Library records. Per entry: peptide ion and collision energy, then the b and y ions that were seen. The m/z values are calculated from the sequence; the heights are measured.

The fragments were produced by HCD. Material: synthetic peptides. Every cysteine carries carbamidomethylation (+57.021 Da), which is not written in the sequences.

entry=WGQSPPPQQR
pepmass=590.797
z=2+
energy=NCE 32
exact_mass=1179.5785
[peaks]
1. 175.119: I = 3 (y1+)
2. 244.108: I = 7 (b2+)
3. 303.178: I = 2 (y2+)
4. 313.174: I = 7 (y5++)
5. 361.701: I = 35 (y6++)
6. 372.167: I = 14 (b3+)
7. 405.217: I = 1 (y7++)
8. 459.199: I = 7 (b4+)
9. 528.289: I = 13 (y4+)
10. 556.251: I = 2 (b5+)
11. 625.342: I = 30 (y5+)
12. 722.394: I = 100 (y6+)
13. 809.426: I = 39 (y7+)
14. 937.485: I = 3 (y8+)
15. 994.506: I = 15 (y9+)

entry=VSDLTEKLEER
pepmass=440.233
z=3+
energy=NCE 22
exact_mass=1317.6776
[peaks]
1. 187.108: I = 9 (b2+)
2. 302.135: I = 2 (b3+)
3. 304.162: I = 3 (y2+)
4. 433.204: I = 2 (y3+)
5. 452.740: I = 8 (y7++)
6. 509.282: I = 10 (y8++)
7. 546.288: I = 2 (y4+)
8. 566.796: I = 43 (y9++)
9. 610.312: I = 100 (y10++)

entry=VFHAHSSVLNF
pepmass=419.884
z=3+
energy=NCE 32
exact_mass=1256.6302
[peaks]
1. 166.086: I = 100 (y1+)
2. 247.144: I = 7 (b2+)
3. 280.129: I = 3 (y2+)
4. 296.653: I = 9 (b5++)
5. 340.169: I = 12 (b6++)
6. 383.685: I = 41 (b7++)
7. 384.203: I = 15 (b3+)
8. 433.219: I = 13 (b8++)
9. 455.240: I = 10 (b4+)
10. 489.761: I = 4 (b9++)
11. 592.299: I = 14 (b5+)
12. 679.331: I = 9 (b6+)
13. 766.363: I = 27 (b7+)
14. 865.432: I = 17 (b8+)
15. 978.516: I = 6 (b9+)

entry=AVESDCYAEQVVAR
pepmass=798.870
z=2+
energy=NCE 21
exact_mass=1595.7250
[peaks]
1. 171.113: I = 60 (b2+)
2. 175.119: I = 30 (y1+)
3. 246.156: I = 80 (y2+)
4. 300.155: I = 37 (b3+)
5. 345.224: I = 64 (y3+)
6. 387.187: I = 14 (b4+)
7. 444.293: I = 32 (y4+)
8. 502.214: I = 26 (b5+)
9. 548.266: I = 5 (y9++)
10. 572.352: I = 36 (y5+)
11. 605.780: I = 3 (y10++)
12. 649.296: I = 13 (y11++)
13. 662.245: I = 18 (b6+)
14. 701.394: I = 51 (y6+)
15. 713.817: I = 100 (y12++)
16. 763.351: I = 9 (y13++)
17. 772.431: I = 74 (y7+)
18. 825.308: I = 22 (b7+)
19. 896.345: I = 18 (b8+)
20. 935.495: I = 40 (y8+)
21. 1025.388: I = 13 (b9+)
22. 1095.525: I = 38 (y9+)
23. 1153.447: I = 12 (b10+)
24. 1210.552: I = 25 (y10+)
25. 1252.515: I = 24 (b11+)
26. 1297.584: I = 54 (y11+)
27. 1351.583: I = 18 (b12+)
28. 1422.621: I = 7 (b13+)
29. 1426.627: I = 21 (y12+)

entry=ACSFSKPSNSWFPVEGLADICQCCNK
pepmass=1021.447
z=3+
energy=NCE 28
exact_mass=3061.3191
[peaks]
1. 147.113: I = 6 (y1+)
2. 232.075: I = 24 (b2+)
3. 261.156: I = 14 (y2+)
4. 319.107: I = 9 (b3+)
5. 421.186: I = 25 (y3+)
6. 466.175: I = 7 (b4+)
7. 553.208: I = 8 (b5+)
8. 581.217: I = 42 (y4+)
9. 626.774: I = 6 (b11++)
10. 681.302: I = 12 (b6+)
11. 709.276: I = 28 (y5+)
12. 748.835: I = 7 (b13++)
13. 798.369: I = 5 (b14++)
14. 832.365: I = 53 (y14++)
15. 869.306: I = 89 (y6+)
16. 891.401: I = 6 (b16++)
17. 905.900: I = 14 (y15++)
18. 979.430: I = 8 (b9+)
19. 982.390: I = 46 (y7+)
20. 1066.462: I = 27 (b10+)
21. 1097.417: I = 87 (y8+)
22. 1168.454: I = 100 (y9+)
23. 1252.542: I = 35 (b11+)
24. 1281.538: I = 24 (y10+)
25. 1338.560: I = 70 (y11+)
26. 1399.610: I = 70 (b12+)
27. 1401.593: I = 10 (b24++)
28. 1467.603: I = 38 (y12+)
29. 1566.671: I = 13 (y13+)
30. 1595.731: I = 7 (b14+)
31. 1663.724: I = 57 (y14+)

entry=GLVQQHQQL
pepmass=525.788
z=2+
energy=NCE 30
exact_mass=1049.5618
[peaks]
1. 132.102: I = 96 (y1+)
2. 171.113: I = 100 (b2+)
3. 270.181: I = 48 (b3+)
4. 391.201: I = 24 (y6++)
5. 440.735: I = 44 (y7++)
6. 653.337: I = 40 (y5+)
7. 781.395: I = 84 (y6+)
8. 880.464: I = 79 (y7+)
9. 919.474: I = 28 (b8+)

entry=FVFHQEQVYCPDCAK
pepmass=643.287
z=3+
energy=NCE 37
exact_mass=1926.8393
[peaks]
1. 147.113: I = 11 (y1+)
2. 218.150: I = 7 (y2+)
3. 247.144: I = 13 (b2+)
4. 295.634: I = 7 (y5++)
5. 375.649: I = 4 (y6++)
6. 378.181: I = 40 (y3+)
7. 394.690: I = 3 (b6++)
8. 458.719: I = 3 (b7++)
9. 493.208: I = 17 (y4+)
10. 531.271: I = 13 (b4+)
11. 590.260: I = 100 (y5+)
12. 659.330: I = 17 (b5+)
13. 750.291: I = 29 (y6+)
14. 788.373: I = 22 (b6+)
15. 913.354: I = 18 (y7+)
16. 916.431: I = 31 (b7+)
17. 1012.423: I = 2 (y8+)
18. 1015.500: I = 14 (b8+)
19. 1178.563: I = 1 (b9+)